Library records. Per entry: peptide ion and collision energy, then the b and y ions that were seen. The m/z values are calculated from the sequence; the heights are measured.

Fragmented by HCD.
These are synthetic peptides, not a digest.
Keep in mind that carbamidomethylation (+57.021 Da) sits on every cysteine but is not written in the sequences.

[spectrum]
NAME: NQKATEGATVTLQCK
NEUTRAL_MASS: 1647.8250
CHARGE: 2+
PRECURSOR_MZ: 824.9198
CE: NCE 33
picco 147.113 int. 15 [y1]
picco 243.109 int. 98 [b2]
picco 307.143 int. 80 [y2]
picco 371.204 int. 20 [b3]
picco 435.202 int. 42 [y3]
picco 442.241 int. 68 [b4]
picco 543.289 int. 18 [b5]
picco 548.286 int. 42 [y4]
picco 551.280 int. 5 [b11^2+]
picco 649.334 int. 85 [y5]
picco 672.331 int. 14 [b6]
picco 703.869 int. 68 [y13^2+]
picco 729.353 int. 5 [b7]
picco 748.402 int. 20 [y6]
picco 800.390 int. 9 [b8]
picco 849.450 int. 38 [y7]
picco 901.437 int. 9 [b9]
picco 920.487 int. 17 [y8]
picco 977.508 int. 74 [y9]
picco 1101.553 int. 5 [b11]
picco 1106.551 int. 36 [y10]
picco 1207.599 int. 77 [y11]
picco 1278.636 int. 100 [y12]
picco 1342.696 int. 5 [b13]
picco 1406.731 int. 29 [y13]

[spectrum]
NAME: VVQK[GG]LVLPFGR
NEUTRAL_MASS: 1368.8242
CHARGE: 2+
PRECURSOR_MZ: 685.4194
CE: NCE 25
picco 175.119 int. 3 [y1]
picco 199.144 int. 7 [b2]
picco 232.140 int. 4 [y2]
picco 327.203 int. 10 [b3]
picco 379.209 int. 2 [y3]
picco 476.262 int. 100 [y4]
picco 522.322 int. 4 [y8^2+]
picco 569.341 int. 11 [b4]
picco 586.351 int. 44 [y9^2+]
picco 589.346 int. 50 [y5]
picco 635.885 int. 8 [y10^2+]
picco 682.425 int. 22 [b5]
picco 688.414 int. 39 [y6]
picco 781.493 int. 30 [b6]
picco 801.498 int. 35 [y7]
picco 894.577 int. 59 [b7]
picco 991.630 int. 2 [b8]
picco 1043.636 int. 21 [y8]
picco 1138.698 int. 2 [b9]
picco 1171.695 int. 12 [y9]

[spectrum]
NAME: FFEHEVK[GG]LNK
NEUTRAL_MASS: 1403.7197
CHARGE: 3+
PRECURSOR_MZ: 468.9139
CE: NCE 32
picco 147.113 int. 27 [y1]
picco 261.156 int. 45 [y2]
picco 295.144 int. 12 [b2]
picco 374.240 int. 33 [y3]
picco 491.277 int. 100 [y7^2+]
picco 555.799 int. 21 [y8^2+]
picco 561.246 int. 7 [b4]
picco 616.378 int. 40 [y4]
picco 629.333 int. 62 [y9^2+]
picco 690.288 int. 18 [b5]
picco 715.446 int. 28 [y5]
picco 789.357 int. 16 [b6]
picco 844.489 int. 54 [y6]
picco 981.548 int. 20 [y7]

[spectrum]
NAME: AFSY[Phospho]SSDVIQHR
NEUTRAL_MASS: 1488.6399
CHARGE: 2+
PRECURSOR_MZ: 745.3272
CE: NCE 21
picco 175.119 int. 12 [y1]
picco 219.113 int. 7 [b2]
picco 306.145 int. 3 [b3]
picco 312.178 int. 23 [y2]
picco 440.236 int. 37 [y3]
picco 549.174 int. 7 [b4]
picco 553.320 int. 34 [y4]
picco 592.758 int. 14 [y9^2+]
picco 636.274 int. 100 [y10^2+]
picco 652.389 int. 23 [y5]
picco 709.809 int. 15 [y11^2+]
picco 767.416 int. 9 [y6]
picco 838.266 int. 20 [b7]
picco 854.448 int. 16 [y7]
picco 937.334 int. 21 [b8]
picco 941.480 int. 23 [y8]
picco 1050.418 int. 13 [b9]
picco 1178.477 int. 8 [b10]
picco 1184.510 int. 6 [y9]
picco 1271.542 int. 17 [y10]
picco 1315.535 int. 7 [b11]

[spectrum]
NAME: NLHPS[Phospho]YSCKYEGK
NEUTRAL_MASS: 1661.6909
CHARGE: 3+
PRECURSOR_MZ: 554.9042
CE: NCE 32
picco 147.113 int. 27 [y1]
picco 204.134 int. 83 [y2]
picco 228.134 int. 18 [b2]
picco 312.671 int. 4 [y5^2+]
picco 333.177 int. 18 [y3]
picco 365.193 int. 100 [b3]
picco 392.687 int. 15 [y6^2+]
picco 436.203 int. 16 [y7^2+]
picco 496.240 int. 66 [y4]
picco 517.734 int. 11 [y8^2+]
picco 624.335 int. 29 [y5]
picco 649.760 int. 17 [y10^2+]
picco 718.289 int. 20 [y11^2+]
picco 784.366 int. 23 [y6]
picco 871.398 int. 15 [y7]
picco 879.340 int. 4 [b7]
picco 1034.461 int. 10 [y8]

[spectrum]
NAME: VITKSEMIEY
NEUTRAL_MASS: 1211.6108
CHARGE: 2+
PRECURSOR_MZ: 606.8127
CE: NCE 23
picco 182.081 int. 86 [y1]
picco 213.160 int. 33 [b2]
picco 311.124 int. 33 [y2]
picco 314.207 int. 4 [b3]
picco 395.212 int. 4 [b7^2+]
picco 424.208 int. 6 [y3]
picco 442.302 int. 2 [b4]
picco 451.754 int. 8 [b8^2+]
picco 516.276 int. 20 [b9^2+]
picco 529.334 int. 2 [b5]
picco 555.248 int. 1 [y4]
picco 658.377 int. 8 [b6]
picco 789.417 int. 52 [b7]
picco 899.418 int. 5 [y7]
picco 902.502 int. 100 [b8]
picco 1000.466 int. 75 [y8]
picco 1031.544 int. 81 [b9]
picco 1113.550 int. 5 [y9]